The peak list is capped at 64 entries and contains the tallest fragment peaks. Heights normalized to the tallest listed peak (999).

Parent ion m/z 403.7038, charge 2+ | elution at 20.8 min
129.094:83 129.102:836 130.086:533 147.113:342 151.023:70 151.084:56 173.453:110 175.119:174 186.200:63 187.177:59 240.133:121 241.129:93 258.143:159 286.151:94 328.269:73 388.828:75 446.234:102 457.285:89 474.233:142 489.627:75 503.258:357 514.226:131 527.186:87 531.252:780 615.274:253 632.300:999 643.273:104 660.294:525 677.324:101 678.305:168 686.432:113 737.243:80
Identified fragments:
- y1, 147.113
- b2, 286.151
- b4, 474.233
- b5, 531.252
- b6, 660.294
- y1-H2O, 129.102
- y1-NH3, 130.086
- y2-H2O, 258.143
- b5-NH3, 514.226
- b6-NH3, 643.273
- a4, 446.234
- a5, 503.258
- a6, 632.300
Possible sequences: {"RETSGEK": "85%"}
Chemical formula: C31H55N11O14; Calculated monoisotopic mass: 805.3930 Da; Mass error: +0.1 ppm; Share of listed intensity explained: 72%; Bonds covered: 4 of 6; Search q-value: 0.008; Neutral mass: 805.393 Da; Stretches of unproven order: R1-E2, T3-S4

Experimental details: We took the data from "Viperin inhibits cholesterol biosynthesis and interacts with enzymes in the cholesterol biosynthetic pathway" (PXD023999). The sample was taken from Homo sapiens. Conditions of this sample: strain: HEK293T; material: cells; genotype: 3x-FLAG-viperin overexpression; treatment: anti-FLAG pull-down; extract: anti-FLAG immunoprecipitation. Enzyme: trypsin. Precursors were fragmented using HCD; instrument: Orbitrap Fusion.